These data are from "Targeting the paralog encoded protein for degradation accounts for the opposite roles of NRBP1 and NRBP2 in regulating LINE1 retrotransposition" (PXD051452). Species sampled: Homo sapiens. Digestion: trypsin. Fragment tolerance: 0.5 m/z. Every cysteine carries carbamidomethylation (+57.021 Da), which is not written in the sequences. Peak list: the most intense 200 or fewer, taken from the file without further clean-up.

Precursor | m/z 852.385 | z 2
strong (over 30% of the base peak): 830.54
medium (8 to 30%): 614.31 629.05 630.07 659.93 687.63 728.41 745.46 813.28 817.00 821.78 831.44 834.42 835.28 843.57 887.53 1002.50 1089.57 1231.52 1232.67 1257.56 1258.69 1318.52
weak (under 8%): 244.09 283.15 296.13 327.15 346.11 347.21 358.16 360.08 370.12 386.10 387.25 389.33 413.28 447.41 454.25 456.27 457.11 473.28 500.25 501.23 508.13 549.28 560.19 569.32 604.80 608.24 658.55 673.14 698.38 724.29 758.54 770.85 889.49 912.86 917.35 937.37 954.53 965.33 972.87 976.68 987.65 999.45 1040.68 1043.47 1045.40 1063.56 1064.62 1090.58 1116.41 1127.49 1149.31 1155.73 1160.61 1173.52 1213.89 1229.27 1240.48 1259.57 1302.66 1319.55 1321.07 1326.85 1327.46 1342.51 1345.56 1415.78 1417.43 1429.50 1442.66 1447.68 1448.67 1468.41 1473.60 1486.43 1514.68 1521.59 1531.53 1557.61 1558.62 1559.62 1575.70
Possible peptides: unassigned